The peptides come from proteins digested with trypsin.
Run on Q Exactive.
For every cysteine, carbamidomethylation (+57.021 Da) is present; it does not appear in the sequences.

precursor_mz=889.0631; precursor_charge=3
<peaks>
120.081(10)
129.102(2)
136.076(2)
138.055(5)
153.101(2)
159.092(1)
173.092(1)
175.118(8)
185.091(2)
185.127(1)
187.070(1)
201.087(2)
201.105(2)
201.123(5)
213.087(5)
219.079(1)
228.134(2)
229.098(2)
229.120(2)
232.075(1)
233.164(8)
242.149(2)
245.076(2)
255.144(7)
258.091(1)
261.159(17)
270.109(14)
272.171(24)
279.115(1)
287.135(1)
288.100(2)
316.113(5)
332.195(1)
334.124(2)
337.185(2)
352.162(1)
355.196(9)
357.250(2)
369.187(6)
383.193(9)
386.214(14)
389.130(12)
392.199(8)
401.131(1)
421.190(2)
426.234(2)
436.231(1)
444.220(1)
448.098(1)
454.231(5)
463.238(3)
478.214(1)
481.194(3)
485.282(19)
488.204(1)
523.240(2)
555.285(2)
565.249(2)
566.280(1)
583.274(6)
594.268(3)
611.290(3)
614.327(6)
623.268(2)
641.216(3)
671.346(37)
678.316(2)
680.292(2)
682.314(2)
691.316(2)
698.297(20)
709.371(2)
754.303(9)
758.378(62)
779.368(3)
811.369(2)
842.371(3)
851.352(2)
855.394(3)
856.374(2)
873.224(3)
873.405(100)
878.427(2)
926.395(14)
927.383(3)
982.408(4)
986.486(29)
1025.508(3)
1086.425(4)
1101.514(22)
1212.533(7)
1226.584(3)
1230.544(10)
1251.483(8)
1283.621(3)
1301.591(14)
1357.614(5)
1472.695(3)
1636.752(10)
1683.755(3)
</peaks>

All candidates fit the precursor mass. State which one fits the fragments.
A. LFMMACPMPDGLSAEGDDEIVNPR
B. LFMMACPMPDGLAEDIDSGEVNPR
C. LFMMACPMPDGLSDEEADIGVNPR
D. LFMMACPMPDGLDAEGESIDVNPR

B fits best.

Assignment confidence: near certain
Peak annotations: 175.118 (y1), 272.171 (y2), 386.214 (y3), 485.282 (y4), 614.327 (y5), 671.346 (y6), 758.378 (y7), 873.405 (y8), 986.486 (y9), 1101.514 (y10), 1230.544 (y11), 1301.591 (y12), 1683.755 (y16), 261.159 (b2), 392.199 (b3), 523.240 (b4), 594.268 (b5), 754.303 (b6), 851.352 (b7), 982.408 (b8), 1251.483 (b11), 255.144 (y2-NH3), 369.187 (y3-NH3), 855.394 (y8-H2O), 856.374 (y8-NH3), 1212.533 (y11-H2O), 233.164 (a2), 566.280 (a5), 173.092 (int. AE-CO), 185.091 (int. PD-CO), 185.127 (int. LA), 187.070 (int. GE), 201.087 (int. AE), 201.105 (int. PM-CO), 201.123 (int. DI-CO), 213.087 (int. PD), 229.098 (int. PM), 229.120 (int. DI), 232.075 (int. AC), 242.149 (int. GLA), 245.076 (int. ED), 258.091 (int. CP), 270.109 (int. PDG), 279.115 (int. FM), 316.113 (int. AED), 334.124 (int. MMA), 383.193 (int. PDGL), 389.130 (int. CPM), 454.231 (int. PDGLA), 481.194 (int. FMMA), 583.274 (int. PDGLAE), 120.081 (Imm-F)